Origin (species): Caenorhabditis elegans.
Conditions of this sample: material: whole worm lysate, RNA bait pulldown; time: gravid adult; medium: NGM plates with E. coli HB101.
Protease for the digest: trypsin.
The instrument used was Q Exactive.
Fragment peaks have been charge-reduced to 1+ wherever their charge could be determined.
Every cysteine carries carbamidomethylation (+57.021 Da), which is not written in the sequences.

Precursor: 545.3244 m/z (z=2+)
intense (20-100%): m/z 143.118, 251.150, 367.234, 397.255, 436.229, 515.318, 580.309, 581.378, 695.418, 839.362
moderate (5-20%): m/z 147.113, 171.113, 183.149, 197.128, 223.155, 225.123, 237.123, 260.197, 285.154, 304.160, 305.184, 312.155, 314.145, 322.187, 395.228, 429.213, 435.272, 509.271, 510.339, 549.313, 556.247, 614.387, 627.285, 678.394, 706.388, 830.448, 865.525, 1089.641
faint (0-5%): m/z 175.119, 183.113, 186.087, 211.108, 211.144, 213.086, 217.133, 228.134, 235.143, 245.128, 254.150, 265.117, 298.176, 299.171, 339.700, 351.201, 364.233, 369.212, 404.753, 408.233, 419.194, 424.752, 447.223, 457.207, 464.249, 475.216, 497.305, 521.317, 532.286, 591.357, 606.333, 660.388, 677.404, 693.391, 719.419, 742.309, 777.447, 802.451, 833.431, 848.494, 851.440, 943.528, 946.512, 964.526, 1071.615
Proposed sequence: [-17.0265]-QLGINALHIK (confident, 99%)
Modified residues: cyclisation to pyroglutamate on the N-terminus
Elemental formula: C50H84N14O13
Calculated mass: 1088.6342 Da
Precursor error: +0.0 ppm
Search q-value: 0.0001
Residues whose order the peaks leave open: Q1-L2
Peak assignments:
y1 +K	147.113
y2 +I	260.197
y3 +H	397.255
y4 +L	510.339
y5 +A	581.378
y6 +N	695.418
y7++ +I	404.753
y8 +G	865.525
b2 +[-17.0265]-QL	225.123
b4 +GI	395.228
b5 +N	509.271
b6 +A	580.309
b7 +L	693.391
b8 +H	830.448
b9 +I	943.528
y6-NH3	678.394
y6-NH3++	339.700
y8-NH3	848.494
y8-NH3++	424.752
b3-NH3	265.117
a2	197.128
a3	254.150
a4	367.234
a8	802.451
parent	1089.641
int(LG-CO)	143.118
int(LG)	171.113
int(NA)	186.087
int(LH-CO)	223.155
int(IN)	228.134
int(LH)	251.150
int(GIN)	285.154
int(INA)	299.171
int(ALH)	322.187
int(LHI)	364.233
int(ALHI)	435.272
int(NALH)	436.229